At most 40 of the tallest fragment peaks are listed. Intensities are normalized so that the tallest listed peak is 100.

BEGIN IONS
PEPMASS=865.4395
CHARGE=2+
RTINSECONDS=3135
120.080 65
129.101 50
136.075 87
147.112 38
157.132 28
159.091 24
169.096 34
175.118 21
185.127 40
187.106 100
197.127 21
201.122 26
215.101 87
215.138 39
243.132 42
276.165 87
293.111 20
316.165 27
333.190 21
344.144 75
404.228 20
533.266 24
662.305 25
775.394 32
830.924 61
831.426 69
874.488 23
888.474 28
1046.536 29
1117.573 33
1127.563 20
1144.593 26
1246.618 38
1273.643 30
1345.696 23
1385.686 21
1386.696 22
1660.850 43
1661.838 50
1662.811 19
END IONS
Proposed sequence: DVELEQQLLEEAWK
Match probability: 0.99
Other possibilities: none found
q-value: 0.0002
Peak identities:
a2	187.106
b2	215.101
b3	344.144
y1-H2O	129.101
y1	147.112
y6	775.394
y10	1273.643
y7	888.474
y2-NH3	316.165
y9	1144.593
y5	662.305
imm(W)	159.091
y4	533.266
y2	333.190
y9-NH3	1127.563
y3	404.228
Probable second peptide in the scan: IATGYELSVPAFVEAGDKIEIDTR, charge 3, m/z 865.45; its peaks: y1 175.118, b2 185.127, y2 276.165, y9 1046.536, y10 1117.573, y11 1246.618, y12 1345.696, y15 1660.850

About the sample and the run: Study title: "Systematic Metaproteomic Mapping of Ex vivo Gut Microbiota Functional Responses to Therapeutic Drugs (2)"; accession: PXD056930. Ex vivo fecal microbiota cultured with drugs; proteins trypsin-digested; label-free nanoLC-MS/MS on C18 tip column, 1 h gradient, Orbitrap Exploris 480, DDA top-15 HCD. Conditions of this sample: organism: human gut metagenome; material: feces (ex vivo cultured gut microbiota). Digestion enzyme: trypsin. MS2 spectra: HCD, acquired on Orbitrap Exploris 480.